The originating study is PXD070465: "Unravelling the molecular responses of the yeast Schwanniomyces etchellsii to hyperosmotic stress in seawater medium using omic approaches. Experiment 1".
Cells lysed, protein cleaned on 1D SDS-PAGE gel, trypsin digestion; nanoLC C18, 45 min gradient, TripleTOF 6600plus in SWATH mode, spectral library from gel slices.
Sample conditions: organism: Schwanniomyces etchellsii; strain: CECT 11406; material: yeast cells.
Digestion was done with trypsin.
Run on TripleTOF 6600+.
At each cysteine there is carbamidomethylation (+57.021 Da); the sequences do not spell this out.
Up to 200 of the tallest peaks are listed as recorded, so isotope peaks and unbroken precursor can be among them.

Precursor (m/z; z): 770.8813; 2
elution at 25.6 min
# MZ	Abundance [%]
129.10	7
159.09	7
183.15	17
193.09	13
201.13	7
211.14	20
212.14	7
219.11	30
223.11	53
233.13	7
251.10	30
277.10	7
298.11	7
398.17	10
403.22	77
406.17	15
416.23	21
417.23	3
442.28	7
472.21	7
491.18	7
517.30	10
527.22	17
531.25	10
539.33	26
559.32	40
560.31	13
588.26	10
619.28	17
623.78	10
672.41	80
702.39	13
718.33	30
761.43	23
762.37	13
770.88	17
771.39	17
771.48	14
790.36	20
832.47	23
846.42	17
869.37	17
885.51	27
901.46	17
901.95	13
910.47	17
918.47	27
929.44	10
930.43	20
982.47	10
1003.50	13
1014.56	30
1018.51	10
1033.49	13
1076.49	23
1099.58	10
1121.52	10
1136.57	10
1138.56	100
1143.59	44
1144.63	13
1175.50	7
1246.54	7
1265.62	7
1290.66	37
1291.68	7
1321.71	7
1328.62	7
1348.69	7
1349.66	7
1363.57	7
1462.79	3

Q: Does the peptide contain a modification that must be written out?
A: No, none.

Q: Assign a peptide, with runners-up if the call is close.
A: SYFEENVLRPISS
Confidence: 0.90
Also possible: none found

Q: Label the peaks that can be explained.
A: 193.09 [y2 +SS], 403.22 [y4 +PI], 559.32 [y5 +R], 672.41 [y6 +L], 885.51 [y8 +NV], 1014.56 [y9 +E], 1143.59 [y10 +E], 1290.66 [y11 +F], 251.10 [b2 +SY], 398.17 [b3 +F], 527.22 [b4 +E], 869.37 [b7 +ENV], 982.47 [b8 +L], 1138.56 [b9 +R], 1348.69 [b11 +PI], 1121.52 [b9-NH3], 223.11 [a2], 762.37 [precursor-NH3^2+], 183.15 [internal PI-CO], 211.14 [internal PI]
Probable second peptide in the scan: MVPTKPMCVEAFTDYPPLGR/3 at m/z 770.37, with 442.28 [y4], 539.33 [y5], 918.47 [y8], 1136.57 [y10], 1265.62 [y11]